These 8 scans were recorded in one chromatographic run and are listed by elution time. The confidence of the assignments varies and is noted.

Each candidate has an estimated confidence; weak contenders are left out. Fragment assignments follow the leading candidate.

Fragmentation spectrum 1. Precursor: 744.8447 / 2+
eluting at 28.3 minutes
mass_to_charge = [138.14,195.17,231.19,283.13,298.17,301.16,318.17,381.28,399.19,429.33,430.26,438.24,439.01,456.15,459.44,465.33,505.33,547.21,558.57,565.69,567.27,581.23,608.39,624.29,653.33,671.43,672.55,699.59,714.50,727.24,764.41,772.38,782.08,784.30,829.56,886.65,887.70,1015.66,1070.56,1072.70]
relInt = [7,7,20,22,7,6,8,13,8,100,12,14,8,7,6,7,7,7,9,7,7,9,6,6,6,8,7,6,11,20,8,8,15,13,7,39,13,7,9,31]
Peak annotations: a2 231.19; b3-18 298.17; b4-18 399.19; y4 429.33; y4 isotope 430.26; b5-18 456.15; y5 558.57; y6-18 653.33; y6 671.43; y7 772.38; y8 829.56; y9 886.65; y9 isotope 887.70; y10 1015.66; y11 1072.70
Putative peptide: EEGTGEGGTLEPGQK (almost certain)
Intensity explained: 55%
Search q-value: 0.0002

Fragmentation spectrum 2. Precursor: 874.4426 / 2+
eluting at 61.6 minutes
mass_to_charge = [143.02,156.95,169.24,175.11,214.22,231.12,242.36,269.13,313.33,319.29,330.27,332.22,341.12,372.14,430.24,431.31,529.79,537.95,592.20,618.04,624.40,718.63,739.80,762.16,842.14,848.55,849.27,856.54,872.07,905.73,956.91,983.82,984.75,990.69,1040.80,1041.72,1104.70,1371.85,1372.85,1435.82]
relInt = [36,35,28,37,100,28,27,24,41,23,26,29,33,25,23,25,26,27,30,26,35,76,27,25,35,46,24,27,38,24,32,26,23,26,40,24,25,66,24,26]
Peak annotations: y1 175.11; b2 214.22; b3 313.33; y13^2+ 718.63; y7 848.55; y10 1104.70; y13 1435.82
Putative peptide: VNVPAYGAQGQVLEM(ox)R (highly likely)
Intensity explained: 27%
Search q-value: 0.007

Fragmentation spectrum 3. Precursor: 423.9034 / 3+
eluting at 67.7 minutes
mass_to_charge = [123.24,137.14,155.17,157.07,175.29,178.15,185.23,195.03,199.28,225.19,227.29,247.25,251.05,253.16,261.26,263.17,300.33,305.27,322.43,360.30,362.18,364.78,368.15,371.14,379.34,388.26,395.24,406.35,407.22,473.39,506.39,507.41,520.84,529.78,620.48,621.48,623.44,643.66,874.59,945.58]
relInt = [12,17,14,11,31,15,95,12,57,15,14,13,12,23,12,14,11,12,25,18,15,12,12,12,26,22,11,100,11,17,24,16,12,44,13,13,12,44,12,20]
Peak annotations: y1 175.29; a2 185.23; b4^2+ 199.28; y2-17 or b6-18^2+ 305.27; y2 or y5^2+ 322.43; b4-18 379.34; y4 506.39; y5 643.66
Putative peptide: VLLADDHALFR (almost certain)
Intensity explained: 35%
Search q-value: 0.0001

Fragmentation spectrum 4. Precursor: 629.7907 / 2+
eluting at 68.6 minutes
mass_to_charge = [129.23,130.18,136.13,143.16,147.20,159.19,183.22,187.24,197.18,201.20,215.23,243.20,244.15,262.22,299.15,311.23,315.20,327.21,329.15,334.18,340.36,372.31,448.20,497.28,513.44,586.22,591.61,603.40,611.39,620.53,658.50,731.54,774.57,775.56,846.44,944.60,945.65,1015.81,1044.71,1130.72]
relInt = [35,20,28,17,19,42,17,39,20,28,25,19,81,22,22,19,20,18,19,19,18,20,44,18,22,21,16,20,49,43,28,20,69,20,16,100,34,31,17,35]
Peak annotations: b2 129.23; Imm-Y 136.13; y1 147.20; Imm-W 159.19; b3 244.15; y2 262.22; b4 315.20; b5 372.31; y3 448.20; y4 611.39; precursor-18^2+ 620.53; y5 774.57; y5 isotope 775.56; y7 944.60; y7 isotope 945.65; y8 1015.81; y9 1130.72
Putative peptide: GADAGIYYWDK (almost certain)
Intensity explained: 59%
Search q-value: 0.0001

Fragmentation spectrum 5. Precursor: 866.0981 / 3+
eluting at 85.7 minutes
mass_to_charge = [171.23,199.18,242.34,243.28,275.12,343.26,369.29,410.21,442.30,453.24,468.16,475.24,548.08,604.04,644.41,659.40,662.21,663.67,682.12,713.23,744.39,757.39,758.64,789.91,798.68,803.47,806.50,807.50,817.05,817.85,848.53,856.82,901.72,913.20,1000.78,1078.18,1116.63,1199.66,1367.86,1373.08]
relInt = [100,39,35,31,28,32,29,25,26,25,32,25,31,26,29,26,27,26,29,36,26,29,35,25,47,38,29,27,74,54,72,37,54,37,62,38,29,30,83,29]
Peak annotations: a2 171.23; b2 199.18; b5 442.30; y17^2+ or b18^2+ 848.53; y9 or b10 901.72; y10 1000.78; y22^2+ 1078.18; b13 1116.63; y25^2+ 1199.66; y13 1367.86
Putative peptide: VVGDAAFIAGGSAIHDDVPEGAMAVAR (highly likely)
Intensity explained: 35%
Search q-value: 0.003

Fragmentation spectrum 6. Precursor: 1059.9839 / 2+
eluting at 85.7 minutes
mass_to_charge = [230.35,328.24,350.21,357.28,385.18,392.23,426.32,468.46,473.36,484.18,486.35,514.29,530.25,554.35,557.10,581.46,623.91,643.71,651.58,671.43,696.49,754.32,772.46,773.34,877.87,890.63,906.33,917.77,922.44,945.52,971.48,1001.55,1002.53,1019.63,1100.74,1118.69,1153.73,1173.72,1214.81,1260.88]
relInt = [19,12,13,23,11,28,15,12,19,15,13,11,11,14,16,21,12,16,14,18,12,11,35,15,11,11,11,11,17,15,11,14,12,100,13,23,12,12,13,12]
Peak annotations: y5 581.46; y6 696.49; b7-17 772.46; b7-17 isotope 773.34; y8 922.44; b9 or y9-18 1001.55; y9 1019.63; b10 1100.74; y10 1118.69
Putative peptide: QPGDDFEVIVPPEDGYGER (highly likely)
Intensity explained: 37%
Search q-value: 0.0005

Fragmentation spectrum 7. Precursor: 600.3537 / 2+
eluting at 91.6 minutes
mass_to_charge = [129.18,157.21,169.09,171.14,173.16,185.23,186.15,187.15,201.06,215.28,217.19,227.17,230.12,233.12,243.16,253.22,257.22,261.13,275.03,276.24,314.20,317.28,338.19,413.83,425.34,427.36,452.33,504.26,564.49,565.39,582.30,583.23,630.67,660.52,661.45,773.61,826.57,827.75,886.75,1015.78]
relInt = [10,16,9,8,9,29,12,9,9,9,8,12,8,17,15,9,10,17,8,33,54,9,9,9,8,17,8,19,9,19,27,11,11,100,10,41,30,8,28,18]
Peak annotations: a2 or y1-18 157.21; b2 185.23; y2 276.24; b3 314.20; b4 427.36; y4 504.26; y6 660.52; y6 isotope 661.45; y7 773.61; y8 886.75; y9 1015.78
Putative peptide: LAELLGVLDTR (almost certain)
Intensity explained: 52%
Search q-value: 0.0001

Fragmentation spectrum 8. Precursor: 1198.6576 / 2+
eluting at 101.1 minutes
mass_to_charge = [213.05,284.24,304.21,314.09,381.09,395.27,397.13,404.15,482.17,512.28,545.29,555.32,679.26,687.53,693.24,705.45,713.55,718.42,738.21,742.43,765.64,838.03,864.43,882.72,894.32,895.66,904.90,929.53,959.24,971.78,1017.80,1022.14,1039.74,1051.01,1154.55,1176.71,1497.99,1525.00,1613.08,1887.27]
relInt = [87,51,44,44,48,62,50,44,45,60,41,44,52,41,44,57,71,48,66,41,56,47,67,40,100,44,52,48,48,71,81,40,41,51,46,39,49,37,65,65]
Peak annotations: b4 397.13; b17^2+ 904.90; y9 971.78; b14 1525.00; y17 1887.27
Putative peptide: LPDAIFVVDPTKEVIAVQEANK (about even)

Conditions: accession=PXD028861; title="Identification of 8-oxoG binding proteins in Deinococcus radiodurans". organism=Deinococcus radiodurans R1 = ATCC 13939 = DSM 20539. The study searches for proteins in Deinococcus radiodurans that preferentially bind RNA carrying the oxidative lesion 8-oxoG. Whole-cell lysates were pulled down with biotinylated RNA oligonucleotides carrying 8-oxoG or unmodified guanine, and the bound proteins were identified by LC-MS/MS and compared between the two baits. Recorded for this sample: strain: R1 (ATCC 13939); material: whole-cell lysate; genotype: wild type; treatment: 8-oxoG-modified RNA bait; medium: TGY; time: harvested at OD600 0.8; extract: RNA affinity pull-down eluate. Digestion: trypsin. Fragment ions were generated by HCD. Low-resolution MS/MS; allow 0.5 m/z on fragment masses.